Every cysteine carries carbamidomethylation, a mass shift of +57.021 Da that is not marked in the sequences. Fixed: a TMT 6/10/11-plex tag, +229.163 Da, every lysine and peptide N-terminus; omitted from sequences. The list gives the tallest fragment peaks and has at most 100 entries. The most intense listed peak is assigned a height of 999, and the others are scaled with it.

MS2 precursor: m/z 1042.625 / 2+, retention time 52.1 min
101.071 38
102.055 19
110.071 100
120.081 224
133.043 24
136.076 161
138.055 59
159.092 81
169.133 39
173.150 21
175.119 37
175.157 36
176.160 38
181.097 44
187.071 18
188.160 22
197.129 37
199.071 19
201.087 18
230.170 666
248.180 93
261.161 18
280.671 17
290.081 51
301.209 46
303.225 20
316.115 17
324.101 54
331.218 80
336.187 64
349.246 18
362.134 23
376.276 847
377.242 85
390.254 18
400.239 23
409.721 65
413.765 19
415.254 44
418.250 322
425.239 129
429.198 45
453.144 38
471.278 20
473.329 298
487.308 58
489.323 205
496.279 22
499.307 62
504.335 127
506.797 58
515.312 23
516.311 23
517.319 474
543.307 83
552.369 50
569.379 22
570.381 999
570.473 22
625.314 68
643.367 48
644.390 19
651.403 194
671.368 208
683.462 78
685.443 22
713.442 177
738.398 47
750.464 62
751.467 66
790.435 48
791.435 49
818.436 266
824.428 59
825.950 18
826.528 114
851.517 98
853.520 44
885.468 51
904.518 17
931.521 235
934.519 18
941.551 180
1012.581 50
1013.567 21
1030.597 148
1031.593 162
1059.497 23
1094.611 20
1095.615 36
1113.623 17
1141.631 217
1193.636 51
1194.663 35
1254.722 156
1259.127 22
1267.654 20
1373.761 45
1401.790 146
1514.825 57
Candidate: TSVPVLDAELFIPPK [firm]
Modified residues: only the fixed ones; Formula: C93[13C]8H164N18[15N]2O26; Calculated mass: 2083.2335 Da; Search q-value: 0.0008; Neutral mass: 2083.235 Da; Order taken from the database: P4-V5
Fragment annotation: E immonium (102.06) | F immonium (120.08) | internal-VP-CO (169.13) | internal-DA (187.07) | internal-VP (197.13) | internal-AE (201.09) | cleaved tag (230.17) | internal-LF (261.16) | a1 (303.23) | internal-DAE (316.12) | b1 (331.22) | y1 (376.28) | a2 (390.25) | b2-H2O (400.24) | b2 (418.25) | internal-PVLD (425.24) | internal-LDAE (429.20) | y2 (473.33) | a3 (489.32) | internal-PVLDA (496.28) | b3-H2O (499.31) | b3 (517.32) | y3-H2O (552.37) | y3 (570.38) | y4 (683.46) | a5 (685.44) | b5 (713.44) | b6 (826.53) | b7 (941.55) | b8 (1012.58) | b9 (1141.63) | b10 (1254.72) | b11 (1401.79)

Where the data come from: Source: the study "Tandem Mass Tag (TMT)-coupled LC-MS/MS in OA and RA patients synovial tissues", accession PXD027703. Species: Homo sapiens. Recorded for this sample: run type: fraction series; material: synovial tissue; mixed groups: rheumatoid arthritis pools and osteoarthritis pools; extract: high pH reversed-phase peptide fraction. Digestion protease: trypsin. How were the spectra acquired? On Q Exactive, using HCD.